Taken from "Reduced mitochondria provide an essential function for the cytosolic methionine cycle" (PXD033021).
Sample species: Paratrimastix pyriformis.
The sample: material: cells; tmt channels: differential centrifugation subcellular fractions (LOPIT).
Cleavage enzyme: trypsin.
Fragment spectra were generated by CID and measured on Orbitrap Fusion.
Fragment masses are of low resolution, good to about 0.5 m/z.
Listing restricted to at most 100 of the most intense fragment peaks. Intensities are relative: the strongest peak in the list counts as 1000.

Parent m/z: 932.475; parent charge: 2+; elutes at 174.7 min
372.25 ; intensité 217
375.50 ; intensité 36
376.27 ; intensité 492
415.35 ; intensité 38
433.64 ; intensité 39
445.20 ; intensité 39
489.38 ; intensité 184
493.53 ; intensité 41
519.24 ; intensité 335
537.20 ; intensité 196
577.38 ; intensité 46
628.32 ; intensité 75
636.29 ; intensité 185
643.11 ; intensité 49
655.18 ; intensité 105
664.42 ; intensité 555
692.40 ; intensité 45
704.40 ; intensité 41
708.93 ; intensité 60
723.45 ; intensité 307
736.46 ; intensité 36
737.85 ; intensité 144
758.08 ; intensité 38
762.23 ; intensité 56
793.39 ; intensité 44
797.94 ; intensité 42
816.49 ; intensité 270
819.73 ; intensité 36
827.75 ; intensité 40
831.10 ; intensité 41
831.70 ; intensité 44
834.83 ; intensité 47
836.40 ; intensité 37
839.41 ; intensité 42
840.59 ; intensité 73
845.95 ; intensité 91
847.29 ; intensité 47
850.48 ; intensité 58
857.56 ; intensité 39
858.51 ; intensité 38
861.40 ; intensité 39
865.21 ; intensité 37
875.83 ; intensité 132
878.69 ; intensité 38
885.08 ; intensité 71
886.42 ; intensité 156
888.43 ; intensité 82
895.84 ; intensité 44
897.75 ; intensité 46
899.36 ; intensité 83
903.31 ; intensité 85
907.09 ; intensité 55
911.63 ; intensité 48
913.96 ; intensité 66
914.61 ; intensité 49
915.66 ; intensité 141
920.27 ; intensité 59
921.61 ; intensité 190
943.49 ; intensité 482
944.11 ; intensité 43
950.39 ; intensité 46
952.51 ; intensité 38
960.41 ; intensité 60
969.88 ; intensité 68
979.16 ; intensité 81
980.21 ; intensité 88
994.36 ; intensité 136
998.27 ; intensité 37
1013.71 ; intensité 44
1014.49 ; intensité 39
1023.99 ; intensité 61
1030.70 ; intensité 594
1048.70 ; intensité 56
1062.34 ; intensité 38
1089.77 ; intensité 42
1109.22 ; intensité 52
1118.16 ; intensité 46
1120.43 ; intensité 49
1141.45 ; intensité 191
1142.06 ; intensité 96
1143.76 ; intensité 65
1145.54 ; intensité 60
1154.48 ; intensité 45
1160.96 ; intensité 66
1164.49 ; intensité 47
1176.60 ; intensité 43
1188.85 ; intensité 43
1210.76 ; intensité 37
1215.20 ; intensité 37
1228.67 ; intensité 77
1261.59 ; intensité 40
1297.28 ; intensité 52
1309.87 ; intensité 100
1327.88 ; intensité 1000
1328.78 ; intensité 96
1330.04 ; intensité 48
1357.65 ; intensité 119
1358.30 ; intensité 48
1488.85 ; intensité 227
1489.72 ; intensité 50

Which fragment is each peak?
m/z 376.27: y1+
m/z 489.38: y2+
m/z 636.29: y3+
m/z 723.45: y4+
m/z 886.42: y5+
m/z 943.49: y6+
m/z 1030.70: y7+
m/z 1143.76: y8+
m/z 1327.88: y10+
m/z 664.42: y10++
m/z 737.85: y11++
m/z 845.95: y13++
m/z 537.20: b4+
m/z 921.61: b8+
m/z 1141.45: b10+
m/z 1228.67: b11+
m/z 1488.85: b13+
m/z 1309.87: y10-H2O+
m/z 372.25: b3-H2O+
m/z 519.24: b4-H2O+
m/z 816.49: b7-H2O+
m/z 903.31: b8-H2O+
m/z 960.41: b9-H2O+
m/z 1357.65: b12-H2O+
m/z 1328.78: y10+ 13C
m/z 1489.72: b13+ 13C

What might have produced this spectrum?
(+42.01)-MDTFPSLSGYSFLK(+229.16)
Certainty: 99%
Alternative assignments: none found

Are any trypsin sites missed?
No.

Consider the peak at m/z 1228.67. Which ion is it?
For m/z 1228.67, the assignment is b11+: the first 11 residues (MDTFPSLSGYS), charge 1+.

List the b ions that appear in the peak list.
b4, b8, b10, b11 and b13.

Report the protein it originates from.
non-specific serine/threonine protein kinase (PAPYR_2730, A0ABQ8US20), residues 1 to 14.